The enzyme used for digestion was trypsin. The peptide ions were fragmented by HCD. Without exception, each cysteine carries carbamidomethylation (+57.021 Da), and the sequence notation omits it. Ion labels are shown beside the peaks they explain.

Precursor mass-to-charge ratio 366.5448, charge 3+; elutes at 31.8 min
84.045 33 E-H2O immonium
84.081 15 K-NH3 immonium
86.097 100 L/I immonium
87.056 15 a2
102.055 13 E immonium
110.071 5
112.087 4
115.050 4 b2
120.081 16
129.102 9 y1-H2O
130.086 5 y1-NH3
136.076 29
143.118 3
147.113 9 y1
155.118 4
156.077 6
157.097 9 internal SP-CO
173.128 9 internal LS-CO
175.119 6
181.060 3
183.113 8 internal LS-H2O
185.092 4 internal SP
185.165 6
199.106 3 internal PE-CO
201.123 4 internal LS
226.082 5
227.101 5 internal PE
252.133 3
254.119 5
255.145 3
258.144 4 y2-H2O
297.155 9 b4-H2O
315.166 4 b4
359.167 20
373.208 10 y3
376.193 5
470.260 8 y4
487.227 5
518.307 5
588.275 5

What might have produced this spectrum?
GGLSIISPPEK 99%

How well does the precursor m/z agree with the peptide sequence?
The m/z should be 366.5449 in theory, so the error is -0.2 ppm.